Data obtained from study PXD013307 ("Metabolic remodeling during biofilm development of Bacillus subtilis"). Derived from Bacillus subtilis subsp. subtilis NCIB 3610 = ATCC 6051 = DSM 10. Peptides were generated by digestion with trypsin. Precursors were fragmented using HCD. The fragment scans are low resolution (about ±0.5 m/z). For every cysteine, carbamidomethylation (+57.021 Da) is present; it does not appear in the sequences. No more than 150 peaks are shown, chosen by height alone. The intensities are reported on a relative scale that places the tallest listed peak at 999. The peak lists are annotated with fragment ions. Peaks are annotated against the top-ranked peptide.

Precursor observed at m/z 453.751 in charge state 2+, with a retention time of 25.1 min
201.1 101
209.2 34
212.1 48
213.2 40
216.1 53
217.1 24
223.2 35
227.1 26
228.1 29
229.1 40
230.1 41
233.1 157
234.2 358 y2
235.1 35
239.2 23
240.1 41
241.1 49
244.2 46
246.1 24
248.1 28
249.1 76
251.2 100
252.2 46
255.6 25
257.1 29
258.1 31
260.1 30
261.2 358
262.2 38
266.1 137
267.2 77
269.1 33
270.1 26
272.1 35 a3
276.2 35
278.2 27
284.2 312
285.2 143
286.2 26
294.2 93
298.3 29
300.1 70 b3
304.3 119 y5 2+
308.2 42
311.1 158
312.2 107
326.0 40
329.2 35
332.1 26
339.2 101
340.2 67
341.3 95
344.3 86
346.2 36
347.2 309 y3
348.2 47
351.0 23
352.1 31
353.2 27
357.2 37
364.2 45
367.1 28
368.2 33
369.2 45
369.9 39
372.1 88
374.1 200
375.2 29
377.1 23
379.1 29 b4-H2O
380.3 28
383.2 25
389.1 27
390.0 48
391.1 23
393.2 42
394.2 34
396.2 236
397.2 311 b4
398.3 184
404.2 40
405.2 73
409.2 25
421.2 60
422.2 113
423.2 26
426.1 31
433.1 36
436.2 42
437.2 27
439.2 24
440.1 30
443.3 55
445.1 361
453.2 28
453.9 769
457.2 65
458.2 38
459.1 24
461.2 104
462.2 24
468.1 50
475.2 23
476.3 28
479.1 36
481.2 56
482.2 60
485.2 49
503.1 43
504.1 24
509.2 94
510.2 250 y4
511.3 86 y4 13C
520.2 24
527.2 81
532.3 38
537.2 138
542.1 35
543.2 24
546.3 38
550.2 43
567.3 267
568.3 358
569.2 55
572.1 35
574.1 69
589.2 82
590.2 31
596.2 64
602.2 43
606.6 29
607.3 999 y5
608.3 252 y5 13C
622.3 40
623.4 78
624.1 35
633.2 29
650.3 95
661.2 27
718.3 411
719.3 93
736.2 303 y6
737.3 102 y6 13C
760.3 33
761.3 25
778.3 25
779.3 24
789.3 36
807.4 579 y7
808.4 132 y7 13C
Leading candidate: VAEPYLSK (99%)
Chemical formula: C42H67N9O13
Monoisotopic mass: 905.4858 Da
Matched intensity: 29%
Source protein: Signal peptidase I T (sipT, P71013)
Residues: 117-124
Organism: Bacillus subtilis
Residues whose order the peaks leave open: S7-K8